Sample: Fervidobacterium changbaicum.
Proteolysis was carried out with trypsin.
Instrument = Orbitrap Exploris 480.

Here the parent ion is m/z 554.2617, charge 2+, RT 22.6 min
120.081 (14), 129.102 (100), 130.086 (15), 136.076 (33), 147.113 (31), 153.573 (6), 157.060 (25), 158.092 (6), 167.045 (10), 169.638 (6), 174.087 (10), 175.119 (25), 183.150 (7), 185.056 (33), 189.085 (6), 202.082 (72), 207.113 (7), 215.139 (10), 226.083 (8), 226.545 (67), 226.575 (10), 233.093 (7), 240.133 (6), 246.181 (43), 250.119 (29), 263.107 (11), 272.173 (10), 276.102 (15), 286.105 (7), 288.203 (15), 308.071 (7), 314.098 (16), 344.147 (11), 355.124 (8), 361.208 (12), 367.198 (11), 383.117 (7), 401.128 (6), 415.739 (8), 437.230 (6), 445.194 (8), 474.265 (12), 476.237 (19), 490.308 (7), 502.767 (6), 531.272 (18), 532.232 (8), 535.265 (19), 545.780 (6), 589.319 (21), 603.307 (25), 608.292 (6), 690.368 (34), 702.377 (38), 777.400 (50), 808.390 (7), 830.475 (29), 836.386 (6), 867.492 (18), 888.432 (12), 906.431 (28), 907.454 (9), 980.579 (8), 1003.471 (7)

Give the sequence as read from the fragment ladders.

Precursor: m/z 554.2617; charge: 2+; neutral mass: 1106.509 Da.

y series (read from the C-terminus; start 19.018, water plus a proton):
y1 147.113: +128.095 = K
y2 246.181: +99.068 = V
y3 361.208: +115.027 = D
y4 476.237: +115.029 = D
y5 589.319: +113.082 = L/I
y6 690.368: +101.049 = T
y7 777.400: +87.032 = S
From the last y ion to the intact peptide (MH+): 330.12 = residues not identified by this step

Putting the steps together: [330.12]STLDDVK. This is not a full sequence. Mass does not tell L from I, so L stands for either.

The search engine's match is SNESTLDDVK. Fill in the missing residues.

330.12: SNE, 330.118 by calculation
The peptide's calculated mass is 1106.509 Da.

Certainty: very strong
Fragment assignments:
129.102  y1-H2O
202.082  b2
777.400  y7
246.181  y2
690.368  y6
185.056  b2-NH3
147.113  y1
589.319  y5
476.237  y4
314.098  b3-NH3
130.086  y1-NH3
361.208  y3
888.432  y8-H2O
344.147  int. LDD
174.087  a2
445.194  int. TLDD
401.128  b4-NH3